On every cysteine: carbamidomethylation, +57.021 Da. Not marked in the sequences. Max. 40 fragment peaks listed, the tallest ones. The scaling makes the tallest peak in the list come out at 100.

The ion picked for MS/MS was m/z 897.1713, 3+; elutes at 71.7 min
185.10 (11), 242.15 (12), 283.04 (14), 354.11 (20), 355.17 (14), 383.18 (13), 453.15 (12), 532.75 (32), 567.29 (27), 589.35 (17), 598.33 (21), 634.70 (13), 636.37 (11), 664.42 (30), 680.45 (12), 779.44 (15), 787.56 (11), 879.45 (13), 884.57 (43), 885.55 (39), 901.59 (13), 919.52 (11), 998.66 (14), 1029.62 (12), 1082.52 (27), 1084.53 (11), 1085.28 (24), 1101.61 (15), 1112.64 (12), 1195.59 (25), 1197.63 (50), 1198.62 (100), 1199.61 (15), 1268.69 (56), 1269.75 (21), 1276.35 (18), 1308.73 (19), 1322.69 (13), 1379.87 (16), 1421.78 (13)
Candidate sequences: {"SLVHAGVPASYLLIPAASYVLPEVSK[Label:13C(6)15N(2)]": "strong, 90%"}
Modified residues: a heavy SILAC label on K26 | Elemental formula: C120[13C]6H201N27[15N]2O35 | Precursor error: -2.3 ppm | Share of listed intensity explained: 43% | From protein: Translation initiation factor eIF2B subunit delta (EIF2B4, Q9UI10) | Position in protein: 375-400 | Species: Homo sapiens
Explained peaks: 242.15 -> y2, 567.29 -> y5, 680.45 -> y6, 779.44 -> y7, 1029.62 -> y9, 1268.69 -> y12, 664.42 -> b7, 919.52 -> b10, 1082.52 -> b11, 598.33 -> b12^2+, 1308.73 -> b13, 1421.78 -> b14, 453.15 -> y4-17, 532.75 -> b11-18^2+, 1101.61 -> b22-18^2+, 636.37 -> a7, 1195.59 -> b12 or y23^2+, 1269.75 -> y12 M+1

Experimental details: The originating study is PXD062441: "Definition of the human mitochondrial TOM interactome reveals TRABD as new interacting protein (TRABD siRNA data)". Source species: Homo sapiens. Sample details: strain: HEK293 Flp-In T-REx; material: whole cell lysate; medium: SILAC DMEM high glucose with 10% dialyzed FBS; time: 72 h after siRNA transfection; silac mix: TRABD siRNA versus non-targeting siRNA. The digestion used trypsin. Acquisition details: instrument Orbitrap Ascend, fragmentation HCD. Fragments were measured at unit resolution, so match them within 0.5 m/z.